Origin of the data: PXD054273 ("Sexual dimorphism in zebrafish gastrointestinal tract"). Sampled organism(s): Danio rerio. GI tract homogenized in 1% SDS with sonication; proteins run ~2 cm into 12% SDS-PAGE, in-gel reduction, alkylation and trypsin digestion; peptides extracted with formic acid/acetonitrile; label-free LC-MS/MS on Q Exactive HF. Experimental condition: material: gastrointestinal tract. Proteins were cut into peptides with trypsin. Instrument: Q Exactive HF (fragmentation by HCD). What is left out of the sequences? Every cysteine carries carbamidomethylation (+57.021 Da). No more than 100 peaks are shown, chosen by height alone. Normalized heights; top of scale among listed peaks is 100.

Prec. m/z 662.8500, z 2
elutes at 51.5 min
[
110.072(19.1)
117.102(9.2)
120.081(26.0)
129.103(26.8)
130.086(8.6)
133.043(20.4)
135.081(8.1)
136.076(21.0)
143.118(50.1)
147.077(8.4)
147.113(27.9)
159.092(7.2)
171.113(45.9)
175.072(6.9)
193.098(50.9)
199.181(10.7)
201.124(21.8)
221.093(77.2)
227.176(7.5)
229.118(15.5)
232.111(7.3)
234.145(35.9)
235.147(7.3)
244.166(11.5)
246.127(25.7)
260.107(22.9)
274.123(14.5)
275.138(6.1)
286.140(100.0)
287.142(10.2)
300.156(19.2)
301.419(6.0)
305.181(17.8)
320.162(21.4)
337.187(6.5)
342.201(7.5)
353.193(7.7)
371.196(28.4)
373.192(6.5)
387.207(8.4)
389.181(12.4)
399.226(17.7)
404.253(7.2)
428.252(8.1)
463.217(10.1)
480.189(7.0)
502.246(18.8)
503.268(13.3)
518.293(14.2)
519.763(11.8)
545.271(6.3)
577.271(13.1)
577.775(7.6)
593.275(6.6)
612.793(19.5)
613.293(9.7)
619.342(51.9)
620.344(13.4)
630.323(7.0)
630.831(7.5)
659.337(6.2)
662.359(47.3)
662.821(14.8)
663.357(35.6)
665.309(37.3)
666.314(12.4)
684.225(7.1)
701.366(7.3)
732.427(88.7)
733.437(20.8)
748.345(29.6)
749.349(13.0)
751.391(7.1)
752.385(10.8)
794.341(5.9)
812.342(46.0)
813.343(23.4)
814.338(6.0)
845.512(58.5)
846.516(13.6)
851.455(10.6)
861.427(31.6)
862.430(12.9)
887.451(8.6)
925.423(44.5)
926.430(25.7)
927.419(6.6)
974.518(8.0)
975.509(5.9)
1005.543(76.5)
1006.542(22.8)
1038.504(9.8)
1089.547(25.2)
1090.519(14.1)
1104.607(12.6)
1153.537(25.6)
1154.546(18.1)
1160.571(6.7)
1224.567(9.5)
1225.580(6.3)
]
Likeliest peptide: GYVCIITNVASK
Chance of being right: 99%
Modified residues: only the fixed ones
Mass error: -0.2 ppm
Protein match: Glutathione peroxidase (gpx4b, A0A8M1N743)
Residues: 55-66
Precursor neutral mass: 1323.685 Da
Order taken from the database: G1-Y2
Annotation: 732.427 -> y7; 221.093 -> b2; 1005.543 -> y9; 845.512 -> y8; 619.342 -> y6; 193.098 -> a2; 234.145 -> y2; 147.113 -> y1; 129.103 -> y1-H2O; 1006.542 -> y9 isotope; 320.162 -> b3; 136.076 -> imm. Y; 733.437 -> y7 isotope; 133.043 -> imm. C(cam); 305.181 -> y3; 518.293 -> y5; 846.516 -> y8 isotope; 620.344 -> y6 isotope; 503.268 -> y9^2; 1104.607 -> y10; 130.086 -> y1-NH3; 387.207 -> int(CII); 428.252 -> int(ITNV); 235.147 -> y2 isotope; 404.253 -> y4; 480.189 -> b4; 1160.571 -> b11-H2O; 593.275 -> b5; 373.192 -> int(VCI)
Looks chimeric with: VADLLM[Oxidation]YMHSK, 2+, precursor 662.32. Ions: 171.113 -> b2; 286.140 -> b3; 399.226 -> b4; 502.246 -> y4; 665.309 -> y5; 812.342 -> y6; 1153.537 -> y9